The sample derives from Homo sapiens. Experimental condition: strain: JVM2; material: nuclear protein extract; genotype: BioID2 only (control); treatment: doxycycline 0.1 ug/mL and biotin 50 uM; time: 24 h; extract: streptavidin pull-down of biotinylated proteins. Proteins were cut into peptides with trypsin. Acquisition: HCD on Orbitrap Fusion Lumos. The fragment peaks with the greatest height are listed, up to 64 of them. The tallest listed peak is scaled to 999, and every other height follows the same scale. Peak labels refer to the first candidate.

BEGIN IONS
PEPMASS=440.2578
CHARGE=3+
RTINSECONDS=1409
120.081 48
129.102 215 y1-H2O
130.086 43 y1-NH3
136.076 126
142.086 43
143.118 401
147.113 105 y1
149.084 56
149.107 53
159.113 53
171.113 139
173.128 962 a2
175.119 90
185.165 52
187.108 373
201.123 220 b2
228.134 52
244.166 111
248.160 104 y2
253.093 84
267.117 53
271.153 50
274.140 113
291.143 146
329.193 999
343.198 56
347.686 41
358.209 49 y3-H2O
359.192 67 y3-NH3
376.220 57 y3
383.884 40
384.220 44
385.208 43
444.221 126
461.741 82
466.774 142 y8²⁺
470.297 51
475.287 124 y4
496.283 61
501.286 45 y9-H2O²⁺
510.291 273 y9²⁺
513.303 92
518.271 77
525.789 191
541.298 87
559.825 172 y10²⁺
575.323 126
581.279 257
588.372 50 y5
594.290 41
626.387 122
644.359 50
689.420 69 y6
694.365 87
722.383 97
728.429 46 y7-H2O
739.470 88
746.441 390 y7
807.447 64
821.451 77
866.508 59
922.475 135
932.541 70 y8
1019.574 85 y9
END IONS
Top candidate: SLVSK(cm)GTLVQTK
Conf.: fair, 75%
Observed mass: 1317.752 Da